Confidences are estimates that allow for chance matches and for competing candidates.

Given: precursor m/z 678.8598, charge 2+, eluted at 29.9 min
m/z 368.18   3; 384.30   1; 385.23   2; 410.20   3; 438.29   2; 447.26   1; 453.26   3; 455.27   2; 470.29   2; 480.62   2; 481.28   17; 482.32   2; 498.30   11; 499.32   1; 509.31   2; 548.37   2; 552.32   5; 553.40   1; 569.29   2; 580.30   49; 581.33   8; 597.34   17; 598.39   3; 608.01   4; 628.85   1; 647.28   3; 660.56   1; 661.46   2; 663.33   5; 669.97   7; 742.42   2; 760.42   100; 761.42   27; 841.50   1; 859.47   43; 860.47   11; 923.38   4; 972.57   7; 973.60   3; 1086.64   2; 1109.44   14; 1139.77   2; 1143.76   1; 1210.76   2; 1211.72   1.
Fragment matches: 447.26 y(5); 548.37 y(6); 663.33 y(7); 760.42 y(8); 859.47 y(9); 972.57 y(10); 608.01 y(13)^2+; 385.23 b(5); 498.30 b(6); 597.34 b(7); 742.42 y(8)-H2O; 841.50 y(9)-H2O; 368.18 b(5)-NH3; 481.28 b(6)-NH3; 580.30 b(7)-NH3; 569.29 a(7); 669.97 p-H2O^2+; 482.32 b(6)-NH3 13C; 499.32 b(6) 13C; 581.33 b(7)-NH3 13C; 598.39 b(7) 13C; 761.42 y(8) 13C; 860.47 y(9) 13C; 973.60 y(10) 13C
Match: AAAGNIVPN(deam)TTGAAK (prob. 0.98)
Modifications: deamidation on N9; Formula: C57H97N17O21; Theoretical neutral mass: 1355.7045 Da; Precursor error: +0.4 ppm; Share of listed intensity explained: 85%; Backbone bonds with an ion: 7 of 14; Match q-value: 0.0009; Protein: Glyceraldehyde-3-phosphate dehydrogenase (gapA, Q181T9); Location: 201-215; Species: Clostridioides difficile; Residues whose order the peaks leave open: A3-N5, T11-K15

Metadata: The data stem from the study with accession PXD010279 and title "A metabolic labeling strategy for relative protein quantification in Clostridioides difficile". The material is from Clostridioides difficile 630. Conditions of this sample: strain: 630Δerm; material: cells; extract: cytosolic protein fraction; medium: brain heart infusion (BHI) complex medium; time: late exponential phase; internal standard: 15N-labelled cells grown on 15N-CDCM. Digestion protease: trypsin. Measured on LTQ Orbitrap Velos (CID). Fragment m/z values are accurate only to about 0.5.